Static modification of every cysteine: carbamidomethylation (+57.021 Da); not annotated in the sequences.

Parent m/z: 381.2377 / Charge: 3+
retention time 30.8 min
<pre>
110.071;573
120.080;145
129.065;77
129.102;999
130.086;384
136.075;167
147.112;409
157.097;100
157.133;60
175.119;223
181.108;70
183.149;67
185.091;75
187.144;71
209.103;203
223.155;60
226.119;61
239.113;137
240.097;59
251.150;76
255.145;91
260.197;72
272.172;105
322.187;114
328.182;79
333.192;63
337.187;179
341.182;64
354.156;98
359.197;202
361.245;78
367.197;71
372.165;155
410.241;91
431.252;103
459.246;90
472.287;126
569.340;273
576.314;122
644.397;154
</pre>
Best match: QQIKPSVTIK [0.90]
Error: +4.0 ppm | Cleavages seen: 4 of 9 | From protein: COMM domain-containing protein 2 (COMMD2, A0A6J2CNK2) | Residues: 142-151 | Organism: Zalophus californianus | Order taken from the database: Q1-K4, P5-V7
Peak assignments: y1-H2O at 129.102; y1-NH3 at 130.086; y1 at 147.112; b2-H2O at 239.113; b2-NH3 at 240.097; y2 at 260.197; y3 at 361.245; y6 at 644.397

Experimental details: Species sampled: Zalophus californianus. Experimental condition: material: cerebrospinal fluid; setting: stranded animals in rehabilitation, collected post-mortem. Protein digestion was performed with trypsin. Measured on Orbitrap Fusion Lumos.